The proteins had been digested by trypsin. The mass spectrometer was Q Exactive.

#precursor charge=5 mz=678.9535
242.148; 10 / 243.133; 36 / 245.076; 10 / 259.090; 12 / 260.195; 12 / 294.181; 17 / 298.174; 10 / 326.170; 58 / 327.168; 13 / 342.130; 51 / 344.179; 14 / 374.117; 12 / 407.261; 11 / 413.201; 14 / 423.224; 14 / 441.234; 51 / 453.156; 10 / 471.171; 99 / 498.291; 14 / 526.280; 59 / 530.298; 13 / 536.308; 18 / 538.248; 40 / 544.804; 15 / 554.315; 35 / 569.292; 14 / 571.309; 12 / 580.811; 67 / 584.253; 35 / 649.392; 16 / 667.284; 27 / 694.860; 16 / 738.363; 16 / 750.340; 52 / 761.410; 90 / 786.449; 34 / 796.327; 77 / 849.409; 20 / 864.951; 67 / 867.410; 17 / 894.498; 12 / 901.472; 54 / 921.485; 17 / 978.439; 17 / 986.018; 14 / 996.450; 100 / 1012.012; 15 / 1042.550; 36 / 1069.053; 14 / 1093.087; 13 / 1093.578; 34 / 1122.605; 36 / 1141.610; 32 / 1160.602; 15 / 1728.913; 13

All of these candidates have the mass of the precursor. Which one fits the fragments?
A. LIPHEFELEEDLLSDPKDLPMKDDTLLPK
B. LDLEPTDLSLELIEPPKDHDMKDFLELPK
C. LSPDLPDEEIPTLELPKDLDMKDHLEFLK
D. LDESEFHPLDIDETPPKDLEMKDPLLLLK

C fits best.

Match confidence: 0.99
Peak annotations: 260.195 [y2], 407.261 [y3], 536.308 [y4], 649.392 [y5], 786.449 [y6], 901.472 [y7], 1160.602 [y9], 580.811 [y9²⁺], 694.860 [y11²⁺], 1728.913 [y14], 864.951 [y14²⁺], 921.485 [y15²⁺], 986.018 [y16²⁺], 1042.550 [y17²⁺], 1093.087 [y18²⁺], 1141.610 [y19²⁺], 761.410 [y19³⁺], 298.174 [b3], 413.201 [b4], 526.280 [b5], 738.363 [b7], 867.410 [b8], 996.450 [b9], 849.409 [b8-H2O], 978.439 [b9-H2O], 498.291 [a5], 243.133 [internal-EI], 245.076 [internal-DE], 259.090 [internal-EE], 326.170 [internal-PDL], 342.130 [internal-PDE], 344.179 [internal-TLE], 374.117 [internal-DEE], 423.224 [internal-PDLP], 441.234 [internal-EIPT], 471.171 [internal-PDEE], 538.248 [internal-PDLPD], 554.315 [internal-PTLEL], 569.292 [internal-PKDLD], 584.253 [internal-PDEEI]